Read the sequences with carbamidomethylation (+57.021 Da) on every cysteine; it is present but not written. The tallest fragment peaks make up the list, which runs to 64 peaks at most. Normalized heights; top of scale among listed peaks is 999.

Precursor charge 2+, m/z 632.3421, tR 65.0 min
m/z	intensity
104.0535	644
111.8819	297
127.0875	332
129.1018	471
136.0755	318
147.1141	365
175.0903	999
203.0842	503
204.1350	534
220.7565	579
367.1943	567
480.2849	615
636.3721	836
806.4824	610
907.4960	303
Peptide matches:
1. MAGPTGIGVLYGK (99%)
Modified residues: none
Chemical formula: C57H94N14O16S
Calculated monoisotopic mass: 1262.6693 Da
Cleavages seen: 7 of 12
Organism: Streptococcus pneumoniae
Order taken from the database: M1-A2, G3-T5, G6-I7, G8-V9
Peaks accounted for:
104.05 immonium M
129.10 y1-18
136.08 immonium Y
147.11 y1
175.09 a2
203.08 b2
204.14 y2
367.19 y3
480.28 y4
636.37 y6
806.48 y8

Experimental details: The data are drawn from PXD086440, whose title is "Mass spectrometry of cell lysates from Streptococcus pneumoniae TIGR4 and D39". Organisms in this study: Streptococcus pneumoniae TIGR4 and Streptococcus pneumoniae D39. The digestion used trypsin. Note that the instrument was Q Exactive HF.